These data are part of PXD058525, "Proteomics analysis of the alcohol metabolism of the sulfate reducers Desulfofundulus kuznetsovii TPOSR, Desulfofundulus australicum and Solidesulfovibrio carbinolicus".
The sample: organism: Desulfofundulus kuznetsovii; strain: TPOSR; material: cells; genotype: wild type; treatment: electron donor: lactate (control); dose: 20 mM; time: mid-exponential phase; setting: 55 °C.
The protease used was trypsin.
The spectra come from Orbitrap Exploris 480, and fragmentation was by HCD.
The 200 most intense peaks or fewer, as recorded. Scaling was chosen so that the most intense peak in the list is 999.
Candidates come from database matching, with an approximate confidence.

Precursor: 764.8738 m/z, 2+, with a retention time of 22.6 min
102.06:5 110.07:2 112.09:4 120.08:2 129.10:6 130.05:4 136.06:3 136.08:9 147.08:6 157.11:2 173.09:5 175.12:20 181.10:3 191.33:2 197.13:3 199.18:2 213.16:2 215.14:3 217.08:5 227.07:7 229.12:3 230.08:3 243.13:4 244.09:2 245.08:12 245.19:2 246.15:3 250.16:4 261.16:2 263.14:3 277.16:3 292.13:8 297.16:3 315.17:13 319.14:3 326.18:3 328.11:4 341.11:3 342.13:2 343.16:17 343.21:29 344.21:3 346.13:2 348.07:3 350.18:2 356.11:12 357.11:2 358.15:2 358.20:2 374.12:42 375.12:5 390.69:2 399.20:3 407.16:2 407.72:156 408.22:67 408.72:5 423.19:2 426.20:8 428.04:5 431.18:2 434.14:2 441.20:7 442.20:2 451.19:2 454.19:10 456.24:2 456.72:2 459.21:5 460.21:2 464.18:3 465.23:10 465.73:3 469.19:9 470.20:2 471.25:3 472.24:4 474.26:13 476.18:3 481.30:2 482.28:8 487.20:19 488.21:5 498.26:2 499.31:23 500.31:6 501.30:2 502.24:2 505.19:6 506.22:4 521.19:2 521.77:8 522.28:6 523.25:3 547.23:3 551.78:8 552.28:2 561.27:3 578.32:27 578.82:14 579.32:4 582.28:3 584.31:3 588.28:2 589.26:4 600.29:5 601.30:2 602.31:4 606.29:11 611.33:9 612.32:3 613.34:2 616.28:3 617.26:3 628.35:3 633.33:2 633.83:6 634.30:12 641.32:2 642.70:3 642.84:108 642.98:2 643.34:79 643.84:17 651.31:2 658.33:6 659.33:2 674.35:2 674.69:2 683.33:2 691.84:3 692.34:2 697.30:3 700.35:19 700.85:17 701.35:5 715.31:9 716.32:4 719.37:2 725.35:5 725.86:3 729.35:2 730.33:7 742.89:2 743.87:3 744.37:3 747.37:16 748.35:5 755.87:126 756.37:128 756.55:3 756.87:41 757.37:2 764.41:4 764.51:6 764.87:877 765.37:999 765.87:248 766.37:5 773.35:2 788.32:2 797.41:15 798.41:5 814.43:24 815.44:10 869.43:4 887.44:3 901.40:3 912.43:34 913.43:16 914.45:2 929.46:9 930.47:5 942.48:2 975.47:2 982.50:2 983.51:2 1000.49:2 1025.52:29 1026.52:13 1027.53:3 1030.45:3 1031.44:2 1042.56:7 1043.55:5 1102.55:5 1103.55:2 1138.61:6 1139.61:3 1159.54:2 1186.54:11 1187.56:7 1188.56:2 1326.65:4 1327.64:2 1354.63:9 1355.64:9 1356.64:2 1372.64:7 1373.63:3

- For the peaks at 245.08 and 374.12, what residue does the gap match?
  The spacing of 129.04 matches glutamate (E), whose residue mass is 129.04.

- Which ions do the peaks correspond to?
  y1: 175.12
y3: 343.21
y4: 499.31
y6: 814.43
y6^2: 407.72
y7: 929.46
y7^2: 465.23
y8^2: 521.77
y9^2: 578.32
y10^2: 642.84
y11^2: 700.35
b2: 245.08
b3: 374.12
b4: 487.20
b5: 600.29
b6: 715.31
b7: 901.40
b9: 1186.54
b11: 1354.63
y1-H2O: 157.11
y3-NH3: 326.18
y4-H2O: 481.30
y4-NH3: 482.28
y5-NH3: 611.33
y6-NH3: 797.41
y7-NH3: 912.43
y7-NH3^2: 456.72
y8-NH3: 1025.52
y9-NH3: 1138.61
y10-H2O^2: 633.83
y11-NH3^2: 691.84
b2-H2O: 227.07
b3-H2O: 356.11
b4-H2O: 469.19
b5-H2O: 582.28
b6-H2O: 697.30
a1: 102.06
a2: 217.08
a4: 459.21
parent-H2O^2: 755.87
parent^2: 764.87
int EI-CO: 215.14
int ID: 229.12
int EI: 243.13
int DEII: 471.25
imm. R-NH3: 112.09
y3 13C: 344.21
b3-H2O 13C: 357.11
b3 13C: 375.12
y6^2 13C: 408.22
y6^2 13C2: 408.72
a4 13C: 460.21
y7^2 13C: 465.73
b4-H2O 13C: 470.20
b4 13C: 488.21
y8^2 13C: 522.28
y9^2 13C: 578.82
y9^2 13C2: 579.32
y10^2 13C: 643.34
y10^2 13C2: 643.84
y11-NH3^2 13C: 692.34
y11^2 13C: 700.85
y11^2 13C2: 701.35
b6 13C: 716.32
parent-H2O^2 13C: 756.37
parent-H2O^2 13C2: 756.87
parent-H2O^2 13C3: 757.37
parent^2 13C: 765.37
parent^2 13C2: 765.87
parent^2 13C3: 766.37
y6-NH3 13C: 798.41
y6 13C: 815.44
y7-NH3 13C: 913.43
y7 13C: 930.47
y8-NH3 13C: 1026.52
y8-NH3 13C2: 1027.53
y9-NH3 13C: 1139.61
b11 13C: 1355.64
b11 13C2: 1356.64

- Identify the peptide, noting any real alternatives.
  * EDEIIDWERPAR 0.99

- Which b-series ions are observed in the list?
  b2, b3, b4, b5, b6, b7, b9 and b11.